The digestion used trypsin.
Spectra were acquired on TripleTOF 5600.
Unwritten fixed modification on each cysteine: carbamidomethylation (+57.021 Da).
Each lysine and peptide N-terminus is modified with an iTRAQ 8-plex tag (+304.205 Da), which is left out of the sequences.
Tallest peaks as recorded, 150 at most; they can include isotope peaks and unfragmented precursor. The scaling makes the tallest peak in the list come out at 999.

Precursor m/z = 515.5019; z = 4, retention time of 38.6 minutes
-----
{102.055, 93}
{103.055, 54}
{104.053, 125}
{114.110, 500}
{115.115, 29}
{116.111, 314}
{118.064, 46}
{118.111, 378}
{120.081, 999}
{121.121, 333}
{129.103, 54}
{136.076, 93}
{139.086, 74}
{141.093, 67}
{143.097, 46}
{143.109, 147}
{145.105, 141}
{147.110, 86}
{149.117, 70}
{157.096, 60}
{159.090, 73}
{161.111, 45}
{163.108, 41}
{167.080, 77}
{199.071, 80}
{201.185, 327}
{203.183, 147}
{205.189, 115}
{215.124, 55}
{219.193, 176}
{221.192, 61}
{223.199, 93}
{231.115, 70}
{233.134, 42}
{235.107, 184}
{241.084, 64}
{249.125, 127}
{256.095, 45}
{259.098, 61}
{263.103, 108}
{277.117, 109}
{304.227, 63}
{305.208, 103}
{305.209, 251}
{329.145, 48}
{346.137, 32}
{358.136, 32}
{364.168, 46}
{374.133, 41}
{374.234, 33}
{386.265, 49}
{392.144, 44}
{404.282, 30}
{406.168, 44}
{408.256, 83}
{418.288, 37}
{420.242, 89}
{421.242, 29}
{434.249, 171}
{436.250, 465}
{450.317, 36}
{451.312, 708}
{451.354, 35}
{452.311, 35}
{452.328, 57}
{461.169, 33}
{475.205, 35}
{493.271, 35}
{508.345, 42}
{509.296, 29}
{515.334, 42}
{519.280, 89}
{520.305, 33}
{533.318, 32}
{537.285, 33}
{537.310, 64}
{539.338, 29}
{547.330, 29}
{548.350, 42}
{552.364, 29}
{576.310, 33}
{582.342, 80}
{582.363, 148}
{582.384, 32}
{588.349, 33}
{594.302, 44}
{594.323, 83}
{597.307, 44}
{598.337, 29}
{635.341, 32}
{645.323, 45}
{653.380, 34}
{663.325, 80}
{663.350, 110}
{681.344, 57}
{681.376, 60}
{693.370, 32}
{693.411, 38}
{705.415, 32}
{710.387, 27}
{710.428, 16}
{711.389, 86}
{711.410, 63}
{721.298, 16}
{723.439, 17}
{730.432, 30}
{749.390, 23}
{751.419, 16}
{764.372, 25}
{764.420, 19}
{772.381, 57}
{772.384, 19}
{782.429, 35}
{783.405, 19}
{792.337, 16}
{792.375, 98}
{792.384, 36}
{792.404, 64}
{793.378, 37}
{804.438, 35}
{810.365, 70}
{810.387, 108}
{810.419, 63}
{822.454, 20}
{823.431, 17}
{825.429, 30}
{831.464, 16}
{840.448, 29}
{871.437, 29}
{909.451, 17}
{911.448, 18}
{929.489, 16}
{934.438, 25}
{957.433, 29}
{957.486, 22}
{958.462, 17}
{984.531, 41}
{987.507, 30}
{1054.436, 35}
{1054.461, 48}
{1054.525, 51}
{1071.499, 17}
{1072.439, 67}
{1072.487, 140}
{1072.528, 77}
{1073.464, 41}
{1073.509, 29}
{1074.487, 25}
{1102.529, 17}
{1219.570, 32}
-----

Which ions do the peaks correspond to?
451.312: y1; 582.363: y2; 711.410: y3; 840.448: y4; 987.507: y5; 1102.529: y6; 436.250: b1; 537.310: b2; 594.323: b3; 681.344: b4; 810.387: b5; 1072.487: b7; 1219.570: b8; 823.431: y4-NH3; 519.280: b2-H2O; 576.310: b3-H2O; 663.350: b4-H2O; 792.384: b5-H2O; 1054.461: b7-H2O; 408.256: a1; 509.296: a2; 374.133: EFD-H2O internal; 392.144: EFD internal; 102.055: immonium E; 104.053: immonium M; 114.110: reporter ion; 115.115: reporter ion; 116.111: reporter ion; 118.111: reporter ion; 121.121: reporter ion; 452.311: y1 M+1

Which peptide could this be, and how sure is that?
MTGSEFDFEEMK (prob. 99%)

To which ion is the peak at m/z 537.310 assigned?
The ion b2 accounts for m/z 537.310: the first 2 residues (MT), charge 1+.

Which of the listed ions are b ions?
b1, b2, b3, b4, b5, b7 and b8.